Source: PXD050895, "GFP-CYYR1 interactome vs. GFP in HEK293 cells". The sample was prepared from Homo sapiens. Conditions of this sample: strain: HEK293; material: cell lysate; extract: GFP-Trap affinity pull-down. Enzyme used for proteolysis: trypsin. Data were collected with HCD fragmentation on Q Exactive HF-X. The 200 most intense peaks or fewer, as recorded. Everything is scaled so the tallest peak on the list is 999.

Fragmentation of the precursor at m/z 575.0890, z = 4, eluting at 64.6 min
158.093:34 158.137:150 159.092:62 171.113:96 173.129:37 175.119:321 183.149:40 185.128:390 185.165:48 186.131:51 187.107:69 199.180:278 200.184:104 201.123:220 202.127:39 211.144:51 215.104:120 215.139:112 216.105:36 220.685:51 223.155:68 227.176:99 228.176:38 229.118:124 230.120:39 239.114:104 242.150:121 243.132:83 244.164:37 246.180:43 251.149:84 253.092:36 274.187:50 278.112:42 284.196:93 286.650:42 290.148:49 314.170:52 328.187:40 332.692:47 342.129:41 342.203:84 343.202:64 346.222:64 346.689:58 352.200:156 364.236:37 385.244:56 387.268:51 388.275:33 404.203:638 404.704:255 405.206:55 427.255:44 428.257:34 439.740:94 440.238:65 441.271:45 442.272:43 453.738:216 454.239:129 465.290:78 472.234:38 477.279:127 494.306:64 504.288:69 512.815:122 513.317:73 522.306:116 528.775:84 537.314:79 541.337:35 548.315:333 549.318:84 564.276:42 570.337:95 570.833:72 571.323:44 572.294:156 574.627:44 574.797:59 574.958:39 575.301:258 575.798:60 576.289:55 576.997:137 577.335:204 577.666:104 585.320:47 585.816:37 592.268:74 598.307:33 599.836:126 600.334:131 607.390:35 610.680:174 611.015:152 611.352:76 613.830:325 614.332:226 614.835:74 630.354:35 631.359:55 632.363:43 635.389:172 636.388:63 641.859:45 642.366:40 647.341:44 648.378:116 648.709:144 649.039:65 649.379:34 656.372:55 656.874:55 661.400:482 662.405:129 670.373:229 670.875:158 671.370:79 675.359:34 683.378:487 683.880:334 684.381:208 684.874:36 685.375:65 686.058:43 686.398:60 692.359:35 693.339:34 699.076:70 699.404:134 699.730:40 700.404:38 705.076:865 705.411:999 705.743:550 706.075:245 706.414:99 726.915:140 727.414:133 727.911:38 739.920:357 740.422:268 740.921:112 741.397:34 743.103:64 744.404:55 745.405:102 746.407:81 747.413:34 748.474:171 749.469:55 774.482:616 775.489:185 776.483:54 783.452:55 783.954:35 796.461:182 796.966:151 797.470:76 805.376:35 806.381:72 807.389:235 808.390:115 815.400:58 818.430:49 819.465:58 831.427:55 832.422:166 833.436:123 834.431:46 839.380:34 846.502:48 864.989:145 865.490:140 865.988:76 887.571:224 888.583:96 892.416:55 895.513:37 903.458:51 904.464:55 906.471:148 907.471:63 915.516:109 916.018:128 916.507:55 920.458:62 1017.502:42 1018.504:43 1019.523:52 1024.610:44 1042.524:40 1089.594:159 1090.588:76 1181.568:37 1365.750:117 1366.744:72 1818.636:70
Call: AIGIITHILPEDHLLLASSKR (confidence 99%)
Modifications: none
Elemental formula: C104H177N29O29
Calculated monoisotopic mass: 2296.3267 Da
Mass error: +0.1 ppm
Explained intensity: 47%
Backbone bonds with an ion: 15 of 20
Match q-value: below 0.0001
From protein: Amyloid protein-binding protein 2 (APPBP2, Q92624)
Protein's organism: Homo sapiens
Interpreted peaks:
| m/z | ion |
|---|---|
| 175.119 | y1 |
| 477.279 | y4 |
| 548.315 | y5 |
| 661.400 | y6 |
| 774.482 | y7 |
| 887.571 | y8 |
| 512.815 | y9²⁺ |
| 1365.750 | y12 |
| 683.378 | y12²⁺ |
| 739.920 | y13²⁺ |
| 796.461 | y14²⁺ |
| 864.989 | y15²⁺ |
| 576.997 | y15³⁺ |
| 915.516 | y16²⁺ |
| 610.680 | y16³⁺ |
| 648.378 | y17³⁺ |
| 705.076 | y19³⁺ |
| 185.128 | b2 |
| 242.150 | b3 |
| 158.093 | y1-NH3 |
| 284.196 | int IGI |
| 342.129 | int PED |
| 352.200 | int ITH |
| 364.236 | int HIL |
| 385.244 | int GIIT |
| 592.268 | int PEDHL |
| 186.131 | b2 iso1 |
| 513.317 | y9²⁺ iso1 |
| 549.318 | y5 iso1 |
| 577.335 | y15³⁺ iso1 |
| 577.666 | y15³⁺ iso2 |
| 611.015 | y16³⁺ iso1 |
| 611.352 | y16³⁺ iso2 |
| 648.709 | y17³⁺ iso1 |
| 649.039 | y17³⁺ iso2 |
| 649.379 | y17³⁺ iso3 |
| 662.405 | y6 iso1 |
| 683.880 | y12²⁺ iso1 |
| 684.381 | y12²⁺ iso2 |
| 705.411 | y19³⁺ iso1 |
| 705.743 | y19³⁺ iso2 |
| 706.075 | y19³⁺ iso3 |
| 740.422 | y13²⁺ iso1 |
| 740.921 | y13²⁺ iso2 |
| 775.489 | y7 iso1 |
| 796.966 | y14²⁺ iso1 |
| 797.470 | y14²⁺ iso2 |
| 865.490 | y15²⁺ iso1 |
| 865.988 | y15²⁺ iso2 |
| 888.583 | y8 iso1 |
| 916.018 | y16²⁺ iso1 |
| 1366.744 | y12 iso1 |